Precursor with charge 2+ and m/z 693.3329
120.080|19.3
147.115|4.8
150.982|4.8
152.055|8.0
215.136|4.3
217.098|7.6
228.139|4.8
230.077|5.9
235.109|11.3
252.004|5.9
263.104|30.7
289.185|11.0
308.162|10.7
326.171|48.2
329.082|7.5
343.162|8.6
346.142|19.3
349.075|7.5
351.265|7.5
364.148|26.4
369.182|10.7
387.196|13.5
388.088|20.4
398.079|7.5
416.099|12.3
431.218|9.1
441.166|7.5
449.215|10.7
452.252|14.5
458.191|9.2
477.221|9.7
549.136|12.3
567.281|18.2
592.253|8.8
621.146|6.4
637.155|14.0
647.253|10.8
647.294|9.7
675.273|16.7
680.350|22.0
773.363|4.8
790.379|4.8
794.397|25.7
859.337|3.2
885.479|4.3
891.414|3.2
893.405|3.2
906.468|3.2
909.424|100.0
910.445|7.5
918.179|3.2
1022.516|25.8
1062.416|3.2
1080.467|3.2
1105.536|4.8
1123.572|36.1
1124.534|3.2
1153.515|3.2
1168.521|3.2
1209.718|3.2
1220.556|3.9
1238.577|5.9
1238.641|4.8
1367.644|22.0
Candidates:
#1 FDTIDNLDYAAK [99%]
Modifications: none | Calculated mass: 1384.6511 Da | Backbone bonds with an ion: 11 of 11 | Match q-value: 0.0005 | Order not shown by the fragments: none
Ions assigned: imm F 120.08 | y1 147.12 | int TI 215.14 | int DN 230.08 | a2 235.11 | b2 263.10 | y3 289.19 | int IDN 343.16 | b3-H2O 346.14 | b3 364.15 | y4 452.25 | y5 567.28 | b5 592.25 | y6 680.35 | y7 794.40 | y8-H2O 891.41 | y8 909.42 | y9 1022.52 | b9-NH3 1080.47 | y10-H2O 1105.54 | y10 1123.57 | b10 1168.52 | y11-H2O 1220.56 | y11 1238.58

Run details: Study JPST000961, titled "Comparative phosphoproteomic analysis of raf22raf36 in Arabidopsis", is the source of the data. The sample originates from Arabidopsis thaliana. The proteins had been digested by trypsin. Spectra from TripleTOF 5600.